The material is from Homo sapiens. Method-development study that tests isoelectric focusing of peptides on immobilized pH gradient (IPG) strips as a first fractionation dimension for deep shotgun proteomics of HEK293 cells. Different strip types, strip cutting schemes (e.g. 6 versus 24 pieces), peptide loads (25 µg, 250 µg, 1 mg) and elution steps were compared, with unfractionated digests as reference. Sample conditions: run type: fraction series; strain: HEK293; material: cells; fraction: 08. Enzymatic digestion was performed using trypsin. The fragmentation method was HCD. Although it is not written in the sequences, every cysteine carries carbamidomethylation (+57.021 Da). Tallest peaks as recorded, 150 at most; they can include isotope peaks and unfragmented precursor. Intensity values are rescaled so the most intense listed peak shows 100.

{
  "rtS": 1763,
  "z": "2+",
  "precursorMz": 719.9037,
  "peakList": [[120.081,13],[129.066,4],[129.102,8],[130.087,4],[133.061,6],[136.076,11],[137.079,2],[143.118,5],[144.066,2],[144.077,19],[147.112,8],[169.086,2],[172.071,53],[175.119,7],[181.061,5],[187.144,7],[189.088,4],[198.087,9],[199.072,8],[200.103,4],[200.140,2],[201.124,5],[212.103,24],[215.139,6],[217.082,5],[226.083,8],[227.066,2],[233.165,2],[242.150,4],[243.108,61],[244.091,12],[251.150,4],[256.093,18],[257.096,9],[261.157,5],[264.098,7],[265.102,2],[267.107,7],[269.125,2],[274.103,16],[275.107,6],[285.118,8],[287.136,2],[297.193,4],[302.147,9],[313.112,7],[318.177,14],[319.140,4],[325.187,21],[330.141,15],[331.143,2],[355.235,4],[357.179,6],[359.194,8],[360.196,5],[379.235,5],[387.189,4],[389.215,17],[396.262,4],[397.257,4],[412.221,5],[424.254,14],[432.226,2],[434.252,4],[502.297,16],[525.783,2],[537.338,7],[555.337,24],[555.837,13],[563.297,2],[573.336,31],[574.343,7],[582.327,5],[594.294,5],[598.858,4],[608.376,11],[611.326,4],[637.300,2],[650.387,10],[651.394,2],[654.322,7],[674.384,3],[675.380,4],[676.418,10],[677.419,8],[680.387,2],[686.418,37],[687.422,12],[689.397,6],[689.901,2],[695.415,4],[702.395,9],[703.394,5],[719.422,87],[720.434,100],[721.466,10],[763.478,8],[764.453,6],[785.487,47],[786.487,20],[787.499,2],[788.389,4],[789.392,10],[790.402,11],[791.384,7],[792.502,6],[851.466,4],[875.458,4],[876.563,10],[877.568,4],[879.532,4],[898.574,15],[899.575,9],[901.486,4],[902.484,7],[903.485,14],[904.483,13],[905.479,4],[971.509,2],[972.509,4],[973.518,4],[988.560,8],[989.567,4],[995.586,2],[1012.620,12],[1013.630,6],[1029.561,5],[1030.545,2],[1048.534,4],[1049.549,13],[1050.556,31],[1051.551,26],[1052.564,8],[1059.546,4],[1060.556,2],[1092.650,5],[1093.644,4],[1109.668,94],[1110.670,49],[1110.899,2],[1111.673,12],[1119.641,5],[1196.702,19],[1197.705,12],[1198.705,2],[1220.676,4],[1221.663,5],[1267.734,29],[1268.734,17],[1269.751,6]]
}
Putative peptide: (carb)-QASPNIVIALAGNK
Est. probability: 99%
Competing matches: none close
Molecular formula: C62H107N19O20
Theoretical neutral mass: 1437.7940 Da
Explained intensity: 51%
From protein: Ras-related protein Rab-5C (RAB5C, P51148)
Fragment annotation:
y1: 147.112
y2: 261.157
y3: 318.177
y4: 389.215
y5: 502.297
y6: 573.336
y7: 686.418
y8: 785.487
y9: 898.574
y10: 1012.620
y11: 1109.668
y11++: 555.337
y12: 1196.702
y12++: 598.858
y13: 1267.734
b1: 172.071
b2: 243.108
b3: 330.141
b6: 654.322
y1-H2O: 129.102
y1-NH3: 130.087
y10-NH3: 995.586
y11-NH3: 1092.650
b2-NH3: 226.083
b3-NH3: 313.112
b6-NH3: 637.300
a1: 144.077
a3: 302.147
AG internal: 129.066
PN internal: 212.103
LAG internal: 242.150
PNI internal: 325.187
SPNI internal: 412.221
PNIV internal: 424.254
PNIVI internal: 537.338
PNIVIA internal: 608.376
b3 13C: 331.143
y11++ 13C: 555.837
y6 13C: 574.343
y7 13C: 687.422
y8 13C: 786.487
y9 13C: 899.575
y10 13C: 1013.630
y11-NH3 13C: 1093.644
y11 13C: 1110.670
y11 13C2: 1111.673
y12 13C: 1197.705
y12 13C2: 1198.705
y13 13C: 1268.734